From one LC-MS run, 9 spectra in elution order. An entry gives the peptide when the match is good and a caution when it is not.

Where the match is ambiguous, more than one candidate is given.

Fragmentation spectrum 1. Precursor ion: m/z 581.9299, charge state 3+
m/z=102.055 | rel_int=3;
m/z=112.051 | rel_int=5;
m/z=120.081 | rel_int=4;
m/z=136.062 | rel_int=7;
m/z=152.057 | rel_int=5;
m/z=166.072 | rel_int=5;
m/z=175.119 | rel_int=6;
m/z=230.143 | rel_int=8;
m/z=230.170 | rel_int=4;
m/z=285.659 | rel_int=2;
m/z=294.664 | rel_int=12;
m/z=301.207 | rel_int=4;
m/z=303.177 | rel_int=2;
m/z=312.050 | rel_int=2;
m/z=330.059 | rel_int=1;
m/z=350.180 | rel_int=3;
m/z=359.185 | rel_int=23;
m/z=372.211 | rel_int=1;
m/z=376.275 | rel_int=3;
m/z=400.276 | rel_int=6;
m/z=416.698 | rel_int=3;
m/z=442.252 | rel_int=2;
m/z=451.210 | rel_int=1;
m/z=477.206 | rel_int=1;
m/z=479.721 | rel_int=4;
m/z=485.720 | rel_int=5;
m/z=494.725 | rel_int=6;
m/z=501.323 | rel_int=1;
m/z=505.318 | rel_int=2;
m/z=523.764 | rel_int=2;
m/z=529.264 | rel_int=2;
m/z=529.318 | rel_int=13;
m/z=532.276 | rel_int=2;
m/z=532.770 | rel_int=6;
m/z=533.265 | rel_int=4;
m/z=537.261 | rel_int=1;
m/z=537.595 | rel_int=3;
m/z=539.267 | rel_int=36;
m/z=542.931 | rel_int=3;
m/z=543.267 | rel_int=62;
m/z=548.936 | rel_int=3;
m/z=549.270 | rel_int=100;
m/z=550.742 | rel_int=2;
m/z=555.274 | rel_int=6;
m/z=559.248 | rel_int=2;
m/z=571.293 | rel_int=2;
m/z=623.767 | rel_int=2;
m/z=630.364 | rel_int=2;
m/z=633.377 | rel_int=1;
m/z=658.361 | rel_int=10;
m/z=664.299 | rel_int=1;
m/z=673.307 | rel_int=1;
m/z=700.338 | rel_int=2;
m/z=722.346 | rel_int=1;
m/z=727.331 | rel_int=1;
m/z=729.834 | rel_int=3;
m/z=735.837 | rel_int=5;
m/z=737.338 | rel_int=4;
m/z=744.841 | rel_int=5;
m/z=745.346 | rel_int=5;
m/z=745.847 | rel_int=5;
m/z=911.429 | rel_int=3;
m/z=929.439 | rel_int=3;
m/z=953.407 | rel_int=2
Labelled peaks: {"y1 +R": 175.119, "y2 +Q": 303.177, "y3²⁺ +R": 230.143, "y4²⁺ +E": 294.664, "y5²⁺ +E": 359.185, "y6²⁺ +D": 416.698, "b1 +[TMT6plex]-A": 301.207, "b2 +V": 400.276, "b3 +E": 529.318, "b4 +E": 658.361, "y3-NH3": 442.252, "y4-NH3": 571.293, "y4-H2O²⁺": 285.659, "y5-NH3": 700.338, "y5-H2O²⁺": 350.180, "y7-H3PO4²⁺": 451.210, "y8-H3PO4²⁺": 494.725, "y9-H3PO4²⁺": 559.248, "y10-H3PO4²⁺": 623.767, "y11-H3PO4²⁺": 673.307, "b7-H3PO4": 929.439, "a3": 501.323, "a4": 630.364, "p-H3PO4³⁺": 549.270, "imm. E": 102.055, "cleaved tag": 230.170}
Best match: [TMT6plex]-AVEESS[Phospho]DEERQR - probable, 90% / [TMT6plex]-AVEES[Phospho]SDEERQR - unlikely, 10%
The fragments leave the site open.

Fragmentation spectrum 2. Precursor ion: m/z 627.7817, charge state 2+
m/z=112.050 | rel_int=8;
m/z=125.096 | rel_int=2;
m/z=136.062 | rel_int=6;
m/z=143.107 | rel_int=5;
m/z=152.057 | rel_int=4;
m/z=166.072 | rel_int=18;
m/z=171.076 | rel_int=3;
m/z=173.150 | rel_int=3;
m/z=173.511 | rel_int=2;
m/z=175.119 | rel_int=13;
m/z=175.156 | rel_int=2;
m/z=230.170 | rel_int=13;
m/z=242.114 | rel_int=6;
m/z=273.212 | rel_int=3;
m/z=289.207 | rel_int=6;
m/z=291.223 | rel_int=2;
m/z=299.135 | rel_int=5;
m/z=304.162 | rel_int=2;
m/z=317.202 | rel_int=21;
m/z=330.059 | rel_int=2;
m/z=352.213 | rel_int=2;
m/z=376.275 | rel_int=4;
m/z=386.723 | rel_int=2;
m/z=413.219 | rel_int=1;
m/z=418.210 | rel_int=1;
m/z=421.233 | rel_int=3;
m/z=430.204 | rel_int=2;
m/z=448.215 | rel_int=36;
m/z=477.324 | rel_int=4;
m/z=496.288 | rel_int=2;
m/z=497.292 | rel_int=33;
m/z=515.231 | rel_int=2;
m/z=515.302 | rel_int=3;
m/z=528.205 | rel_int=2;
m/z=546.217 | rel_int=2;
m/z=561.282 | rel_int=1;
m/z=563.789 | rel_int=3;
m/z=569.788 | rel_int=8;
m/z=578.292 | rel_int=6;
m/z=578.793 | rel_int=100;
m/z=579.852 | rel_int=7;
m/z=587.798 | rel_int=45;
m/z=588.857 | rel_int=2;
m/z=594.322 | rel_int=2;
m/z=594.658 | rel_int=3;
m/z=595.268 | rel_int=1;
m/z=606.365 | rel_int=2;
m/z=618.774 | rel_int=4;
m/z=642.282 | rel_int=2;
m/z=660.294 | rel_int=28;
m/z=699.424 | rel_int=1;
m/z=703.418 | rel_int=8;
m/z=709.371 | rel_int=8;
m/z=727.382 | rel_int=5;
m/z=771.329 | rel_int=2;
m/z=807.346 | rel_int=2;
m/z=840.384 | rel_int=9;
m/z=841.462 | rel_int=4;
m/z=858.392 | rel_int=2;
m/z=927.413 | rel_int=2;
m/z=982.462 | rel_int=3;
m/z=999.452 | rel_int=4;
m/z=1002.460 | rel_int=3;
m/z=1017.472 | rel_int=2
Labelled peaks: {"y1 +R": 175.119, "y2 +E": 304.162, "y4 +GS": 448.215, "y6 +PD": 660.294, "b1 +[TMT6plex]-S": 317.202, "b3 +PT[Phospho]": 595.268, "b5 +PD": 807.346, "y4-H2O": 430.204, "y5-NH3": 546.217, "y6-H2O": 642.282, "y8-H3PO4": 840.384, "b3-H3PO4": 497.292, "b5-H3PO4": 709.371, "b8-H3PO4": 982.462, "a1": 289.207, "p-H3PO4²⁺": 578.793, "p-H2O²⁺": 618.774, "cleaved tag": 230.170}
Best match: [TMT6plex]-SPT[Phospho]PDGSER - probable, 90% / [TMT6plex]-S[Phospho]PTPDGSER - unlikely, 5%
The fragments leave the site open.

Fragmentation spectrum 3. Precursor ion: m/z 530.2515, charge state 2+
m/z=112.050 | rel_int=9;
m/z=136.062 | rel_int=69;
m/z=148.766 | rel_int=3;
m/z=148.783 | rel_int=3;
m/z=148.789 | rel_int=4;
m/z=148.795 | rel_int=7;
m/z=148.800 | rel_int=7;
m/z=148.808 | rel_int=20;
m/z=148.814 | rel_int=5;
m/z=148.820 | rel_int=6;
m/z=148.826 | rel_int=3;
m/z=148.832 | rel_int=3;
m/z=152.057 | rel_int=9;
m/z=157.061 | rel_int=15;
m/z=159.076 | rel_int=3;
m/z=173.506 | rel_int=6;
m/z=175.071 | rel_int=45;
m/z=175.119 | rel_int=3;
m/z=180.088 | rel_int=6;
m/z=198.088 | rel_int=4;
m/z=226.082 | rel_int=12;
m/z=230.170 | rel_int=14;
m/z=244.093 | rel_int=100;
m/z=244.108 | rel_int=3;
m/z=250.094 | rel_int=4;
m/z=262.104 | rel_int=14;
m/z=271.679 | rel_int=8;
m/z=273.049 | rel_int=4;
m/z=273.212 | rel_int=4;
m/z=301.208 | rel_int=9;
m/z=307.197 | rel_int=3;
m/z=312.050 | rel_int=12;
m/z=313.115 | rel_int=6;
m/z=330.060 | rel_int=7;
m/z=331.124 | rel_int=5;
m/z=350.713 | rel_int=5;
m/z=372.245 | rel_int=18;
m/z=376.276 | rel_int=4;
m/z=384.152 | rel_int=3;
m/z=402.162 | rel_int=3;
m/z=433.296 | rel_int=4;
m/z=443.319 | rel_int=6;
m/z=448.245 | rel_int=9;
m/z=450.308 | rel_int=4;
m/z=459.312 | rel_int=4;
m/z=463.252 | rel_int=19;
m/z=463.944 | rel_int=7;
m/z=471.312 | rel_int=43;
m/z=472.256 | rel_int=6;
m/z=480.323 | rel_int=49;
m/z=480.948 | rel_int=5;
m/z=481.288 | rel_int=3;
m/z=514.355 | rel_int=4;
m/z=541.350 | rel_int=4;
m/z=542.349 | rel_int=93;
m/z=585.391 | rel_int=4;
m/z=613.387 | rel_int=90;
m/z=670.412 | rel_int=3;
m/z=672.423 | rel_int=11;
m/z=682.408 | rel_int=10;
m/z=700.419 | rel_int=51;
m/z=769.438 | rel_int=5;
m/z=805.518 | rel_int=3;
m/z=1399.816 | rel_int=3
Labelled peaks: {"y2 +S[Phospho]S": 273.049, "b1 +[TMT6plex]-A": 301.208, "b2 +A": 372.245, "b3 +V": 471.312, "b4 +A": 542.349, "b5 +A": 613.387, "b6 +S": 700.419, "y2-H3PO4": 175.071, "y3-H3PO4": 262.104, "b6-H2O": 682.408, "b7-H2O": 769.438, "a1": 273.212, "a3": 443.319, "a4": 514.355, "a5": 585.391, "a6": 672.423, "AS internal": 159.076, "cleaved tag": 230.170}
Best match: [TMT6plex]-AAVAASSS[Phospho]S - probable, 95% / [TMT6plex]-AAVAASSSS[Phospho] - unlikely, 5%
The fragments leave the site open.

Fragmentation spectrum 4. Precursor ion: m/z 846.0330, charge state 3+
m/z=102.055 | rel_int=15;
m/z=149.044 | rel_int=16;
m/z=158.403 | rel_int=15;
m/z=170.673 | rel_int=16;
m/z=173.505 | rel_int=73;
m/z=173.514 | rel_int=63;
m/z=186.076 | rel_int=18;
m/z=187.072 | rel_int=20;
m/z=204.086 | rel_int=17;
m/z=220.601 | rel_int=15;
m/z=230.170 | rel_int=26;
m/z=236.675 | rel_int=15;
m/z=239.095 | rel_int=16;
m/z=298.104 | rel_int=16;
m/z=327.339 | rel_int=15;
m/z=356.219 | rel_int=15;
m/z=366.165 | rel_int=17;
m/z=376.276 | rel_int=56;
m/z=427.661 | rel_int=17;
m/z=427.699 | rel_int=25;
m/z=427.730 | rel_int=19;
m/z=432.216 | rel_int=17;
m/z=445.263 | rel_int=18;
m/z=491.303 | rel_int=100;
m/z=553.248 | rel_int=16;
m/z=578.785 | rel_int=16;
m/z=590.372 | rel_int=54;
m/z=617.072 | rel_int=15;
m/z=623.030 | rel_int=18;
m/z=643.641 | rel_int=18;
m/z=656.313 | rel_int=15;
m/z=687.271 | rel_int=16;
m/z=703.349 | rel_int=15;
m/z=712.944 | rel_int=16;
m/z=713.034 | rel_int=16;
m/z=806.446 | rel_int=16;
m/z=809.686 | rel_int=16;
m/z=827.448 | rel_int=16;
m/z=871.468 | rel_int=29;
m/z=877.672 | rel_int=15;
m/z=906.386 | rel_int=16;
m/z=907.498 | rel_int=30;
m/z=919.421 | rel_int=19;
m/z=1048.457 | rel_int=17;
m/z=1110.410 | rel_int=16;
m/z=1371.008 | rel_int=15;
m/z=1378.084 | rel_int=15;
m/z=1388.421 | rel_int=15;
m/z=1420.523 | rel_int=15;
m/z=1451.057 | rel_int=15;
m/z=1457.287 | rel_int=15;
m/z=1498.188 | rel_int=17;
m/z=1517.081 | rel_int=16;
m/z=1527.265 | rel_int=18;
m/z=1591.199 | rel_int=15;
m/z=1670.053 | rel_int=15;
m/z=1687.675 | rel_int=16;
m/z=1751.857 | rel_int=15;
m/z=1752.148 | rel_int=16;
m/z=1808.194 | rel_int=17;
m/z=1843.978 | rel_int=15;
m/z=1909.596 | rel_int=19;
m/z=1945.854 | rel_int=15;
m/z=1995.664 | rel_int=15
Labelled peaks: {"y1 +K[TMT6plex]": 376.276, "y2 +D": 491.303, "y3 +V": 590.372, "y5 +SE": 806.446, "b2 +[TMT6plex]-SQ": 445.263, "b4 +EE": 703.349, "b6 +SE": 919.421, "b7 +E": 1048.457, "imm. E": 102.055, "cleaved tag": 230.170}
Best match: [TMT6plex]-SQEESEEGEEDAT[Phospho]SEVDK[TMT6plex] - likely, 80% / something else - unlikely, 20%

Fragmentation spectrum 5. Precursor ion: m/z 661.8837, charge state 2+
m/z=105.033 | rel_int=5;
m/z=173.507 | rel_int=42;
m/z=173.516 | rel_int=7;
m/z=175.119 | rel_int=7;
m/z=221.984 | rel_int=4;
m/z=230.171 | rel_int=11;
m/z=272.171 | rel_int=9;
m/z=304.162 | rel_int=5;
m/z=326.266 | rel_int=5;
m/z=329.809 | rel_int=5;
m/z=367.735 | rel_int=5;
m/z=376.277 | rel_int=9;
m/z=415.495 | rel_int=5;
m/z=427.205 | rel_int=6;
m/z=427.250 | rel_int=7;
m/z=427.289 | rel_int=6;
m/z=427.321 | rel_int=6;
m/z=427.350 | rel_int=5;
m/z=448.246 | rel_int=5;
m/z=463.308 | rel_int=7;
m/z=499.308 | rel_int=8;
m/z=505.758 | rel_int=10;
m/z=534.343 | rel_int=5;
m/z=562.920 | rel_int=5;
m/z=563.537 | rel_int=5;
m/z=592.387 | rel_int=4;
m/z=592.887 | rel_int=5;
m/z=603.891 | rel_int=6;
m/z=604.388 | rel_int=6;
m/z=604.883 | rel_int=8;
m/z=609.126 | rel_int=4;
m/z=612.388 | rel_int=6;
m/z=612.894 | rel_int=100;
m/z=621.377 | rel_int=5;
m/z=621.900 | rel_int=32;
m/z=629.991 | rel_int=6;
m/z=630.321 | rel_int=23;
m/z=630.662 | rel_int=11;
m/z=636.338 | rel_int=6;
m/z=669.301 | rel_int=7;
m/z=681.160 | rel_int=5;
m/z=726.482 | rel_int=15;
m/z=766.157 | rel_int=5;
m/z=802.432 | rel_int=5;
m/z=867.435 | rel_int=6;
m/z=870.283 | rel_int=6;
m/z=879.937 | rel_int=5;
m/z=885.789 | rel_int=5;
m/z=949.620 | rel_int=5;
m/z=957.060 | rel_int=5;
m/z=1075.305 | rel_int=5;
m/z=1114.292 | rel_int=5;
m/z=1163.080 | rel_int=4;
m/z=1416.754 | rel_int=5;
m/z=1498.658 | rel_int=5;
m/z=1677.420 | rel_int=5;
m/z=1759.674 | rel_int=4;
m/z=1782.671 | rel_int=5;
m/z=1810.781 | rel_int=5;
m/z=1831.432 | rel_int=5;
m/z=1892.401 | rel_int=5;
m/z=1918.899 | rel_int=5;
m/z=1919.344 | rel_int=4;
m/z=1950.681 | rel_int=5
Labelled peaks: no assignments
Best match: no confident match

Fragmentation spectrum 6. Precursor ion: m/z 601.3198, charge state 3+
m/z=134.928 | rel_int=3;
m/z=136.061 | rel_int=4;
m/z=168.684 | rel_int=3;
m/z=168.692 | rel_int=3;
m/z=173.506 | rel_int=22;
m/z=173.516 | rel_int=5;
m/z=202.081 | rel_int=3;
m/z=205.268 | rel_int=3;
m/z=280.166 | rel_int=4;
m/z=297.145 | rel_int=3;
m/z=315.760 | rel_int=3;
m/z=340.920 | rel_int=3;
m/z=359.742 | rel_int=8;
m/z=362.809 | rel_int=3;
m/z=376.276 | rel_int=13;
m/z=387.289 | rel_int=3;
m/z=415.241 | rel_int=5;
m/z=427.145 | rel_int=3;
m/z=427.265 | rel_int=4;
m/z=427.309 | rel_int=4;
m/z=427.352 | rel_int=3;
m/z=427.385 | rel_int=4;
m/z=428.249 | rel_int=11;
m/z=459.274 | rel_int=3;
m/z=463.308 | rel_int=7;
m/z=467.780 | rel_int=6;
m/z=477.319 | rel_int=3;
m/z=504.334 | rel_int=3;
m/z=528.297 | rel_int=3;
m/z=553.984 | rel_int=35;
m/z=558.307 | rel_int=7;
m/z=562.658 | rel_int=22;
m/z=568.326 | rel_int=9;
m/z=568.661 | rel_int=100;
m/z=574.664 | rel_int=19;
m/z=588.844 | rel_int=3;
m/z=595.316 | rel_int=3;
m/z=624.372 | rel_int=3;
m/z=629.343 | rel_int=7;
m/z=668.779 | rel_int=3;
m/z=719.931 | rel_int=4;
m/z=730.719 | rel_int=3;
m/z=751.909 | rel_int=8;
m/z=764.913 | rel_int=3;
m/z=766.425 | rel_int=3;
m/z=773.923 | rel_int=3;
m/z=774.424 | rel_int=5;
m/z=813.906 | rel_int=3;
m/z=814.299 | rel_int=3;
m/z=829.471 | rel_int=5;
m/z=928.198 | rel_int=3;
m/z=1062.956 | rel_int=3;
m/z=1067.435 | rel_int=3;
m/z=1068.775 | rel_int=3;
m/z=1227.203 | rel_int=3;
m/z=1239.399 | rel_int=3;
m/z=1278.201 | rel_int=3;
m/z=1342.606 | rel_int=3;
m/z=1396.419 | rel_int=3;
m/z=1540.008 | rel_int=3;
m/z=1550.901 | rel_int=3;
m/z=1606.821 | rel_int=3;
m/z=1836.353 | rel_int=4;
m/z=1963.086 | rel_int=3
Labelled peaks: {"y1 +K[TMT6plex]": 376.276, "y2 +S": 463.308, "y4²⁺ +RV": 359.742, "y6²⁺ +TD": 467.780, "y8²⁺ +IE": 588.844, "b2 +[TMT6plex]-QT": 459.274, "b3-H3PO4": 528.297, "p-H3PO4³⁺": 568.661, "p-H2O³⁺": 595.316}
Best match: [TMT6plex]-QTS[Phospho]IETDRVSK[TMT6plex] - probable, 95%

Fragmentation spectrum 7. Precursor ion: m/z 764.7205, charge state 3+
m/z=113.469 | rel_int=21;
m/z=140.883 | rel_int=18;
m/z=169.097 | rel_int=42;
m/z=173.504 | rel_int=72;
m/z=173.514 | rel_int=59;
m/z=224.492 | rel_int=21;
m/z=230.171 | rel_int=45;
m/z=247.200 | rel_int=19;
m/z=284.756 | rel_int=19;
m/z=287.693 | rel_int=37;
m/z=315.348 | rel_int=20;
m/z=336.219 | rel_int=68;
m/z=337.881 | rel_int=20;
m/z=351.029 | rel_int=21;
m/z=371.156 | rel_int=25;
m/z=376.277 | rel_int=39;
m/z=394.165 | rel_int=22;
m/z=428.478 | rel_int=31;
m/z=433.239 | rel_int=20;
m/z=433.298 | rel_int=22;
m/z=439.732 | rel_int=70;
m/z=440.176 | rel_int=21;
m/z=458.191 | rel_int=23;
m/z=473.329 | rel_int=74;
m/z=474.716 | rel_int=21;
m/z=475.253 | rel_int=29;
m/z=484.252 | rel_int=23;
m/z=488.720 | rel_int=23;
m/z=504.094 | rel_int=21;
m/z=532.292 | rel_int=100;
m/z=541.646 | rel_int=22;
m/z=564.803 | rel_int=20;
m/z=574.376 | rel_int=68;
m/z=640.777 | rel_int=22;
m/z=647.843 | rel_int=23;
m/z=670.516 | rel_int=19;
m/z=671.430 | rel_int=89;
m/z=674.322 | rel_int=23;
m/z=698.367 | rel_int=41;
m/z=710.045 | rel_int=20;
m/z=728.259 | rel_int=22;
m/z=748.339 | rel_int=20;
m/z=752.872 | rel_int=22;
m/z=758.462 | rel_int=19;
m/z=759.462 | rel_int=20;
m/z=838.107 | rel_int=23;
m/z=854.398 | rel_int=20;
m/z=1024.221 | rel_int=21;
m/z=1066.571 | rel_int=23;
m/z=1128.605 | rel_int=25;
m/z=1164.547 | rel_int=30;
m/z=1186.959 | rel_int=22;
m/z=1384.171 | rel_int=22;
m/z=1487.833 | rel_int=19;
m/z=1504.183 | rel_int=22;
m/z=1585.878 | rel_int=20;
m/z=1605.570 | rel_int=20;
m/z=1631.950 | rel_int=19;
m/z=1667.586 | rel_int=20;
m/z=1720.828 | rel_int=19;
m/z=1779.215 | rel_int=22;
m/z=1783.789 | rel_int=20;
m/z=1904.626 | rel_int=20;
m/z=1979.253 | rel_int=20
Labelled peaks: {"y1 +K[TMT6plex]": 376.277, "y3 +PT": 574.376, "y3²⁺": 287.693, "y4 +P": 671.430, "y4²⁺": 336.219, "y5 +S": 758.462, "y9": 1128.605, "y9²⁺": 564.803, "b3 +[TMT6plex]-SSQ": 532.292, "b9": 1164.547, "b5-H3PO4": 698.367, "b9-H3PO4": 1066.571, "PASD internal": 371.156, "PASDS internal": 458.191, "cleaved tag": 230.171}
Best match: [TMT6plex]-SSQPS[Phospho]PTAVPASDSPPTK[TMT6plex] - probable, 85% / something else - unlikely, 15%

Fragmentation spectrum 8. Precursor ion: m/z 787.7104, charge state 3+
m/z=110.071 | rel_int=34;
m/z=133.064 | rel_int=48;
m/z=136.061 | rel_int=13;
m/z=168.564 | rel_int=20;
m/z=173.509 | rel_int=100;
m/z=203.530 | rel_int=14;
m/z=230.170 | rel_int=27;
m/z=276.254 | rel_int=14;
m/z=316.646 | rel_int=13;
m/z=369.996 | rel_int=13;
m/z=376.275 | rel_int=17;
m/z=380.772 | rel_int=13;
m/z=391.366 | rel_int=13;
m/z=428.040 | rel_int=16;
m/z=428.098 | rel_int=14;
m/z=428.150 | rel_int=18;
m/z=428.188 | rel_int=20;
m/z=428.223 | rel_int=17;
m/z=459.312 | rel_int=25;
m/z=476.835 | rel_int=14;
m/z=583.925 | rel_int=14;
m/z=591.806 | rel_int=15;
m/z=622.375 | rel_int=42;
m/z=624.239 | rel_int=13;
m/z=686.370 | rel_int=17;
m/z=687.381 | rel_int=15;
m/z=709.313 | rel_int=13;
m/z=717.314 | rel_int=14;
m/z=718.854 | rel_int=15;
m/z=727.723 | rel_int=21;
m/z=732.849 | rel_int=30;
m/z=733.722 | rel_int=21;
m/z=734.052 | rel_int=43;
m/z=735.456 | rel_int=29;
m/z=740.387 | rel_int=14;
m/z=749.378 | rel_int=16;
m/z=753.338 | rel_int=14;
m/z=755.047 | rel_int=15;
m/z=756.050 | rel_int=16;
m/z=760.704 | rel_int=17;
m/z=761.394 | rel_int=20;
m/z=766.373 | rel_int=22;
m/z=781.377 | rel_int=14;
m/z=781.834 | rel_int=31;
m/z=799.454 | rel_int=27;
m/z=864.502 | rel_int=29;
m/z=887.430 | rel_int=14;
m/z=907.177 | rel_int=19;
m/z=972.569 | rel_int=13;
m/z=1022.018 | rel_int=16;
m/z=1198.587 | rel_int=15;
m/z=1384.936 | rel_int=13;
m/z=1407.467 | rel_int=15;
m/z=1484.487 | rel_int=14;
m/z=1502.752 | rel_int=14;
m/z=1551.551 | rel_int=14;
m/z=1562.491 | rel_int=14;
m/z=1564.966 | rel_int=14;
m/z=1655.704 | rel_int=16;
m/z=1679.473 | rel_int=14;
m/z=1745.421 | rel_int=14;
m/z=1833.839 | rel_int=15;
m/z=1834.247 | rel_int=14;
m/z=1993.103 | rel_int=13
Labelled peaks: {"y1 +K[TMT6plex]": 376.275, "y3 +YM[Oxidation]": 686.370, "y4 +I": 799.454, "b5": 753.338, "b11²⁺": 717.314, "b12²⁺ +E": 781.834, "y2-CH4SO": 459.312, "y3-CH4SO": 622.375, "y4-CH4SO": 735.456, "y5-CH4SO": 864.502, "y14-H2O": 1833.839, "b10-H3PO4": 1198.587, "b12-H3PO4²⁺": 732.849, "p-H3PO4³⁺": 755.047, "p-CH4SO³⁺": 766.373, "imm. H": 110.071, "cleaved tag": 230.170}
Best match: [TMT6plex]-S[Phospho]LDGASVNENHEIYM[Oxidation]K[TMT6plex] - likely, 80% / [TMT6plex]-SLDGAS[Phospho]VNENHEIYM[Oxidation]K[TMT6plex] - unlikely, 5%
The fragments leave the site open.

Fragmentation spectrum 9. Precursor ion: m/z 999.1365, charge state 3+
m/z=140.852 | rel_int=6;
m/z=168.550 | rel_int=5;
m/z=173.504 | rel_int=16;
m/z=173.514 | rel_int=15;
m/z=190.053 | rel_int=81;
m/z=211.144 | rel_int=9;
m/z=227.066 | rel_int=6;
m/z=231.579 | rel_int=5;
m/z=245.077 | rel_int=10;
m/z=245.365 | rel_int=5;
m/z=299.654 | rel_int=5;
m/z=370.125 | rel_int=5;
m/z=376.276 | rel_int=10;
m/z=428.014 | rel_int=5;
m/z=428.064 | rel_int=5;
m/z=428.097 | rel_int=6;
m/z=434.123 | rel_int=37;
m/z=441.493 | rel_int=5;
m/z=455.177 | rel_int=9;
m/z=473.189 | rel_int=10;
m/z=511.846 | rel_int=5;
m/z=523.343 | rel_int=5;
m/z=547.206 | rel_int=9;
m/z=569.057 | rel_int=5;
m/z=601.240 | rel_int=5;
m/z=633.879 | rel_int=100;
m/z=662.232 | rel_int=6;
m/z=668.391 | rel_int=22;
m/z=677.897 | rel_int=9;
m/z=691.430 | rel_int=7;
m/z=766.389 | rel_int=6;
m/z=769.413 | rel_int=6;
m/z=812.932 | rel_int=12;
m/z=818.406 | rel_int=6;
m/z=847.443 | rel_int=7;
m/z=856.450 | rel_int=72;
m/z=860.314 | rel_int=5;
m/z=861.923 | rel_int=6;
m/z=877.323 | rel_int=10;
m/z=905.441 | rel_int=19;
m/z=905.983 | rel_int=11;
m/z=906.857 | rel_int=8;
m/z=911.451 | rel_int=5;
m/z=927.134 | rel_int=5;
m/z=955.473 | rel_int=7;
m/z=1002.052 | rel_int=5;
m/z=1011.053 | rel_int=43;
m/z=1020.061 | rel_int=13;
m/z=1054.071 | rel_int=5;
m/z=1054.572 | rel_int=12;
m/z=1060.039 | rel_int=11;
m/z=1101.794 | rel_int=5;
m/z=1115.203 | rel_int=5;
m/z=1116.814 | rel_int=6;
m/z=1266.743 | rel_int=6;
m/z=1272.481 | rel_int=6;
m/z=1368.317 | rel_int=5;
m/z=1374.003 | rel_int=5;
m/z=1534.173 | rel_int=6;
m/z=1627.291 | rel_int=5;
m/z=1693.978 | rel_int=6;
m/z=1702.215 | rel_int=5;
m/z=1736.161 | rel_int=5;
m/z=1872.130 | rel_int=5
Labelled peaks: {"y1 +K[TMT6plex]": 376.276, "y2 +F": 523.343, "y4 +PA": 691.430, "y9": 1266.743, "y9²⁺": 633.879, "y12²⁺ +SDS[Phospho]": 818.406, "y13²⁺ +S": 861.923, "y14²⁺ +S": 905.441, "y17²⁺ +PLV": 1060.039, "b1 +[Acetyl]-M[Oxidation]": 190.053, "b3 +ED": 434.123, "b4 +L": 547.206, "b5 +D": 662.232, "b7 +QS": 877.323, "y10-H3PO4²⁺": 668.391, "y12-H3PO4²⁺": 769.413, "y13-H3PO4²⁺": 812.932, "y14-H3PO4²⁺": 856.450, "y15-H3PO4²⁺": 905.983, "y17-H3PO4²⁺": 1011.053, "y18-H3PO4²⁺": 1054.572, "b3-CH4SO": 370.125, "PL internal": 211.144, "ED-H2O internal": 227.066, "ED internal": 245.077, "EDLD internal": 473.189}
Best match: [Acetyl]-M[Oxidation]EDLDQSPLVSSSDS[Phospho]PPRPQPAFK[TMT6plex] - confident, 98%

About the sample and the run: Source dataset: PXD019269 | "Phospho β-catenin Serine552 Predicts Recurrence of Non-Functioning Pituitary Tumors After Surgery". The sample was sourced from Homo sapiens. Sample conditions: material: pituitary tumour tissue; clinical group: non-functioning pituitary tumour; extract: TiO2 phosphopeptide enrichment; tmt channels: non-invasive/non-recurrent (126), invasive (127, 129), recurrent (130); fraction: bRPLC fraction 9. Proteolysis was carried out with trypsin. Fragment spectra were generated by HCD and measured on LTQ Orbitrap.